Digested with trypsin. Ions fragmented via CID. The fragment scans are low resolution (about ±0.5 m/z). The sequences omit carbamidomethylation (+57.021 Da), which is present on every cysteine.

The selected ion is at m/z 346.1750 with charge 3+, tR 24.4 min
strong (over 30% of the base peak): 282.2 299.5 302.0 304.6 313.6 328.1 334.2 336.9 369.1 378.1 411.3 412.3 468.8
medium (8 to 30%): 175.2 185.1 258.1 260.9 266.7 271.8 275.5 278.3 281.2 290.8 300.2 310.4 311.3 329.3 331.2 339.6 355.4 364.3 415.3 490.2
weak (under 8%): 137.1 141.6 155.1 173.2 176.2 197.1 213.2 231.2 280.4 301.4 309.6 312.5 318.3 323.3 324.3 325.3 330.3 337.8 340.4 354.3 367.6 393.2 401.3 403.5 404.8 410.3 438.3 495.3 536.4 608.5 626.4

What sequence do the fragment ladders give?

Taking the precursor at m/z 346.1750 with its charge of 3+, we get a neutral mass of 1035.503 Da.

From the C-terminus, the y series, with water plus one proton (19.018) as its origin:
y(n) 185.1: +166.1 = an unresolved gap
y(n) 282.2: +97.1 = P
y(n) 411.3: +129.1 = E
Gap from the last y ion to MH+: 625.2 = an unresolved gap

b fragments, read from the N-terminus, starting with one proton (1.007):
b(n) 323.3: +322.3 = an unresolved gap
b(n) 438.3: +115.0 = D
b(n) 495.3: +57.0 = G
b(n) 626.4: +131.1 = M
Last b ion to whole peptide (MH+, less water): 392.1 = an unresolved gap

These singly charged ions give only part of the sequence: <322.3>DGMEP<166.1>.

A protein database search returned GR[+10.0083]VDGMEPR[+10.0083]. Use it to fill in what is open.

GR[+10.0083]V accounts for the 322.3 gap (calc. 322.199).
R[+10.0083] accounts for the 166.1 gap (calc. 166.109).
The whole peptide comes to 1035.503 Da, against 1035.503 measured.

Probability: 0.99
Annotated peaks: 411.3 -> y3 | 282.2 -> y2 | 378.1 -> b7²⁺ | 313.6 -> b6²⁺ | 185.1 -> y1 | 300.2 -> y5²⁺ | 271.8 -> y4²⁺ | 490.2 -> y8²⁺ | 626.4 -> b6 | 393.2 -> y3-H2O | 323.3 -> b3 | 438.3 -> b4 | 495.3 -> b5